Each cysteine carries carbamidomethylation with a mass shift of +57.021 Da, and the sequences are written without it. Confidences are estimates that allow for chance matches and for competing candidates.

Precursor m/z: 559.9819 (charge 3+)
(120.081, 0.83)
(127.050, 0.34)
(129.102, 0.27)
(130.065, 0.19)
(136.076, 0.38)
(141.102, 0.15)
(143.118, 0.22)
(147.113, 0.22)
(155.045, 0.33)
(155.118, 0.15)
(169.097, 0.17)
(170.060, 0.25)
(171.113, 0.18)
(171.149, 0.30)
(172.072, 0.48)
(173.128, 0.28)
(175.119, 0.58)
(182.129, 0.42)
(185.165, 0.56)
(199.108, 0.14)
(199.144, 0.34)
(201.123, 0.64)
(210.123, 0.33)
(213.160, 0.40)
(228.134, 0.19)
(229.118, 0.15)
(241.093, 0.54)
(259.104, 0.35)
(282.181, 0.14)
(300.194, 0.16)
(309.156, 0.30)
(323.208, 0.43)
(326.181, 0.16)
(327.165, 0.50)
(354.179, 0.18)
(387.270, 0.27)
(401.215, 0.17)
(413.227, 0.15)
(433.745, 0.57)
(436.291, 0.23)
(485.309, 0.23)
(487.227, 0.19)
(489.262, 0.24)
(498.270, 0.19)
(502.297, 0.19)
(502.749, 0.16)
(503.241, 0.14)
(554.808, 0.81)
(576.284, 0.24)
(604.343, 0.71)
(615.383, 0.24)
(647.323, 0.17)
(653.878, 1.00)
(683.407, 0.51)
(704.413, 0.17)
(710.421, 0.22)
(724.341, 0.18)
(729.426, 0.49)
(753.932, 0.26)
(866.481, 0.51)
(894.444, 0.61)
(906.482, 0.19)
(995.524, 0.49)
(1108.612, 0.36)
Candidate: GNSIVVIEHNLDVIR
Confidence: 0.99
Formula: C73H124N22O23
Precursor error: +1.7 ppm
Explained intensity: 60%
Precursor neutral mass: 1676.924 Da
Order not fixed by the main ion series: G1-N2, V13-I14
Fragment assignments:
(120.081, 0.83) "n/a"
(127.050, 0.34) "n/a"
(129.102, 0.27) "n/a"
(130.065, 0.19) "n/a"
(136.076, 0.38) "n/a"
(141.102, 0.15) "n/a"
(143.118, 0.22) "n/a"
(147.113, 0.22) "n/a"
(155.045, 0.33) "b2-NH3"
(155.118, 0.15) "n/a"
(169.097, 0.17) "n/a"
(170.060, 0.25) "n/a"
(171.113, 0.18) "n/a"
(171.149, 0.30) "int VV-CO"
(172.072, 0.48) "b2"
(173.128, 0.28) "int SI-CO"
(175.119, 0.58) "y1"
(182.129, 0.42) "n/a"
(185.165, 0.56) "int IV-CO"
(199.108, 0.14) "n/a"
(199.144, 0.34) "int VV"
(201.123, 0.64) "int SI"
(210.123, 0.33) "n/a"
(213.160, 0.40) "int IV"
(228.134, 0.19) "int NL"
(229.118, 0.15) "int LD"
(241.093, 0.54) "b3-H2O"
(259.104, 0.35) "b3"
(282.181, 0.14) "int SIV-H2O"
(300.194, 0.16) "int SIV"
(309.156, 0.30) "n/a"
(323.208, 0.43) "n/a"
(326.181, 0.16) "n/a"
(327.165, 0.50) "n/a"
(354.179, 0.18) "b4-H2O"
(387.270, 0.27) "y3"
(401.215, 0.17) "n/a"
(413.227, 0.15) "n/a"
(433.745, 0.57) "y7++"
(436.291, 0.23) "n/a"
(485.309, 0.23) "n/a"
(487.227, 0.19) "n/a"
(489.262, 0.24) "y8-H2O++"
(498.270, 0.19) "y8++"
(502.297, 0.19) "y4"
(502.749, 0.16) "n/a"
(503.241, 0.14) "n/a"
(554.808, 0.81) "y9++"
(576.284, 0.24) "n/a"
(604.343, 0.71) "y10++"
(615.383, 0.24) "y5"
(647.323, 0.17) "n/a"
(653.878, 1.00) "y11++"
(683.407, 0.51) "b7"
(704.413, 0.17) "n/a"
(710.421, 0.22) "y12++"
(724.341, 0.18) "n/a"
(729.426, 0.49) "y6"
(753.932, 0.26) "y13++"
(866.481, 0.51) "y7"
(894.444, 0.61) "n/a"
(906.482, 0.19) "n/a"
(995.524, 0.49) "y8"
(1108.612, 0.36) "y9"

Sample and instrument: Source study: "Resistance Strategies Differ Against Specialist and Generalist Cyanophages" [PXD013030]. The sample was digested using trypsin. Fragmentation by HCD; spectra measured on Q Exactive.